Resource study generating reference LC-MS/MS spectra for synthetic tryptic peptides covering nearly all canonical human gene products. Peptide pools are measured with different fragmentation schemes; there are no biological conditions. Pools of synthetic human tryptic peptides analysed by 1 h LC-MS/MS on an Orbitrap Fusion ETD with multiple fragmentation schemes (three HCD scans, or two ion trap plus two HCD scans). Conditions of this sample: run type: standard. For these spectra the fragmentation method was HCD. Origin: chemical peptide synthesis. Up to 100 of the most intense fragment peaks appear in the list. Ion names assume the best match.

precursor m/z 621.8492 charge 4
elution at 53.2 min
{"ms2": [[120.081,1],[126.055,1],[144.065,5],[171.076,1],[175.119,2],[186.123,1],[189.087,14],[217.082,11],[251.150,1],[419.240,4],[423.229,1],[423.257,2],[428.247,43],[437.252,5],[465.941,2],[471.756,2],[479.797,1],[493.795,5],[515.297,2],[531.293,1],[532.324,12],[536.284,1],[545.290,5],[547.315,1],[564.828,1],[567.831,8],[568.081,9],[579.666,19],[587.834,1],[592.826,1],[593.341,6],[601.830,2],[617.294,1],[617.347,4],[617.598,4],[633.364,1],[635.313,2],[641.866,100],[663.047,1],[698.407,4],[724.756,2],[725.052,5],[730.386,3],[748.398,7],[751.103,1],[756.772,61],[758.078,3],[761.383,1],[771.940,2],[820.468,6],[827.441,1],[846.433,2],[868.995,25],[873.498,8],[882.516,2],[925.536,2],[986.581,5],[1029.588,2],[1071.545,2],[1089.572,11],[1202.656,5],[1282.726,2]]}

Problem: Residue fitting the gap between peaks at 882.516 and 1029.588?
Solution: For a gap of 147.072, the match is phenylalanine (F), with residue mass 147.068.

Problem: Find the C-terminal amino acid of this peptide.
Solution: R, arginine.

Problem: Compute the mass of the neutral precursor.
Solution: 2483.368 Da, which is the difference m/z − 1.00728 multiplied by 4.

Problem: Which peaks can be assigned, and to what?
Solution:
F immonium: 120.081
y1: 175.119
a2: 189.087
b2: 217.082
int. LH: 251.150
int. PALH: 419.240
b8++: 423.229
y11+++: 428.247
y12+++: 465.941
b9++: 471.756
y8++: 515.297
int. PALHI: 532.324
b10-H2O++: 536.284
b10++: 545.290
y14+++: 547.315
y9++: 564.828
y20++++: 567.831
y20++++ iso1: 568.081
y15+++: 579.666
b11-H2O++: 592.826
y10++: 593.341
b11++: 601.830
int. PGVFSE: 617.294
parent-H2O++++: 617.347
parent-NH3++++: 617.598
b6: 635.313
y11++: 641.866
y17+++: 663.047
y12++: 698.407
b7-H2O: 730.386
b7: 748.398
y20+++: 756.772
y13++: 771.940
y14++: 820.468
b8-H2O: 827.441
y15++: 868.995
y7: 882.516
y16++: 925.536
y8: 1029.588
b10: 1089.572
b11: 1202.656
y11: 1282.726

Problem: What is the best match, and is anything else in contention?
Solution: DTPALHIPPFIPGVFSEHLIKR
Probability correct: 0.99